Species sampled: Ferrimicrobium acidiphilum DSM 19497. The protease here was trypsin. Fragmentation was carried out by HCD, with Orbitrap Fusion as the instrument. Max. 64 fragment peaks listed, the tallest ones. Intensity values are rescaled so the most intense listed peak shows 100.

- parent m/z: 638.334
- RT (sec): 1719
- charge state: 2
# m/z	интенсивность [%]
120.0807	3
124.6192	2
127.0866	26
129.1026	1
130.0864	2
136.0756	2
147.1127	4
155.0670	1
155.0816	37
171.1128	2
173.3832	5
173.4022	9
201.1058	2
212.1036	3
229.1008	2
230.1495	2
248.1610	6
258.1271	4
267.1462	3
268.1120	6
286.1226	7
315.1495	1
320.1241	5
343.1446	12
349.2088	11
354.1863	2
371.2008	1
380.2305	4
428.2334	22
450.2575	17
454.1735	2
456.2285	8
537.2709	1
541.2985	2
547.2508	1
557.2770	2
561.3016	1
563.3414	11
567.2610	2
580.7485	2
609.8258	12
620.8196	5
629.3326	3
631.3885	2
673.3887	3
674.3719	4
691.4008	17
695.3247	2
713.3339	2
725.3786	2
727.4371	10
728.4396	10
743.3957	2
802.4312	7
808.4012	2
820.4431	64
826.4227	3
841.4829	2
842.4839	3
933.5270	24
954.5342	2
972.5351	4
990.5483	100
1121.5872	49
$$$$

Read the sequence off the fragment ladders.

The precursor appears at m/z 638.334 with charge 2+; its neutral mass is 1274.653 Da.

For the y series, read from the C-terminus and start from water plus a proton (19.018):
y1 147.1127: +128.0949 = K
y2 248.1610: +101.0483 = T
y3 349.2088: +101.0478 = T
y4 450.2575: +101.0487 = T
y5 563.3414: +113.0839 = L/I
y6 691.4008: +128.0594 = Q
y7 820.4431: +129.0423 = E
y8 933.5270: +113.0839 = L/I
y9 990.5483: +57.0213 = G
y10 1121.5872: +131.0389 = M
From the final y ion to the whole peptide (MH+): 154.07 = a gap that may be G + P (this step gives no order)

b fragments, read from the N-terminus, starting with one proton (1.007):
b2 155.0816: +154.0743 = a gap that may be G + P (this step gives no order)
b3 286.1226: +131.0410 = M
b4 343.1446: +57.0220 = G
b5 456.2285: +113.0839 = L/I
b7 713.3339: +257.1054 = a gap that may be A + W, or E + Q (this step gives no order)
b8 826.4227: +113.0888 = L/I

Reading, N- to C-terminus: [154.0743 Da]MGLEQLTTTK (unresolved stretches are given as masses). Mass does not tell L from I, so L stands for either.

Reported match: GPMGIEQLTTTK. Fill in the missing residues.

- GP: calculated 154.074, observed 154.0743
Peptide mass: 1274.654 Da (calculated).

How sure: almost certain, 99%
Assigned peaks:
ion	m/z
a2	127.0866
y1-H2O	129.1026
y1-NH3	130.0864
y1	147.1127
b2	155.0816
int(GI)	171.1128
int(PM-CO)	201.1058
int(PM)	229.1008
y2-H2O	230.1495
y2	248.1610
a3	258.1271
b3-H2O	268.1120
b3	286.1226
a4	315.1495
b4	343.1446
y3	349.2088
a5	428.2334
y4	450.2575
b5	456.2285
y10^2+	561.3016
y5	563.3414
b6-H2O	567.2610
y11^2+	609.8258
prec-H2O^2+	629.3326
y6-H2O	673.3887
y6-NH3	674.3719
y6	691.4008
b7-H2O	695.3247
b7	713.3339
y7-H2O	802.4312
b8-H2O	808.4012
y7	820.4431
b8	826.4227
y8	933.5270
y9-H2O	972.5351
y9	990.5483
y10	1121.5872